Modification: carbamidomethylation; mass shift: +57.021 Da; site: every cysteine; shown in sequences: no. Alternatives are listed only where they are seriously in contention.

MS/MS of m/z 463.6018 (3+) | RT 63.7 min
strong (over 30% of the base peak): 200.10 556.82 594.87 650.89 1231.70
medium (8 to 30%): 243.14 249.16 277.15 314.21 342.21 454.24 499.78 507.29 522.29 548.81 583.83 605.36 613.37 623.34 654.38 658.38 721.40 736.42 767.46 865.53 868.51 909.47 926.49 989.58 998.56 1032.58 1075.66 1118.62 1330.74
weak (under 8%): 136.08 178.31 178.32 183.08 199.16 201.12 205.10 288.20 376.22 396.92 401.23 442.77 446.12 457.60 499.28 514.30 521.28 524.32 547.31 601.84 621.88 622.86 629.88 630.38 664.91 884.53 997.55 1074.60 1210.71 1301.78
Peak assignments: 288.20 y2, 514.30 y4, 884.53 y7, 442.77 y7++, 507.29 y8++, 556.82 y9++, 613.37 y10++, 401.23 z3, 654.38 z5, 767.46 z6, 868.51 z7, 997.55 z8, 499.28 z8++, 548.81 z9++, 605.36 z10++, 277.15 b2, 376.22 b3, 522.29 c4, 623.34 c5, 736.42 c6, 989.58 c8, 1118.62 c9, 1231.70 c10, 998.56 z8+H, 1210.71 z10+H, 521.28 c4-H, 249.16 a2, 136.08 imm. Y
Assignment: YLVETIRPEIR, probability 0.99
PTMs: none; Calculated mass: 1387.7823 Da; Mass error: +0.9 ppm; Share of listed intensity explained: 49%; Bond coverage: 10 of 10

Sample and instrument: Recorded for this sample: organism: Homo sapiens; method: Orbitrap Fusion Lumos, trypsin digest, EThcD. The peptides result from digestion with trypsin. The spectra were recorded with EThcD fragmentation.